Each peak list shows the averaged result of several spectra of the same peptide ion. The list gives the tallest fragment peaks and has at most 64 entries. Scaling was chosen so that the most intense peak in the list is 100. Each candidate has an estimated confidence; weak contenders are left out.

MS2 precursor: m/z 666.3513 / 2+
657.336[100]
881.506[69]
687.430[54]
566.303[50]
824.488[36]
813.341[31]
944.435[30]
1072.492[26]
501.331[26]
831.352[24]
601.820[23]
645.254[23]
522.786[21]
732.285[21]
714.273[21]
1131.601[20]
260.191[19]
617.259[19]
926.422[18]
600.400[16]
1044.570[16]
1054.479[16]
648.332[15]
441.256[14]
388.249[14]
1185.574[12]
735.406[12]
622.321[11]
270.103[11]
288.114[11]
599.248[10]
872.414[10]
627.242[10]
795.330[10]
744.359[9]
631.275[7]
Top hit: EASYGHSVLQLK
Estimated probability: 99%
Molecular formula: C59H94N16O19
Calculated monoisotopic mass: 1330.6881 Da
Matched intensity: 90%
Backbone bonds with an ion: 11 of 11
Ions assigned: y2 (260.191); b3-H2O (270.103); b3 (288.114); y3 (388.249); y8++ (441.256); y4 (501.331); y9++ (522.786); y10++ (566.303); y5 (600.400); y11++ (601.820); a6 (617.259); b6-H2O (627.242); b6 (645.254); precursor-H2O++ (657.336); y6 (687.430); b7-H2O (714.273); b7 (732.285); b8-H2O (813.341); y7 (824.488); b8 (831.352); y8 (881.506); b9-H2O (926.422); b9 (944.435); y9 (1044.570); b10-H2O (1054.479); b10 (1072.492); y10 (1131.601); b11 (1185.574)

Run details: The sample was taken from Zea mays. The fragmentation method was CID.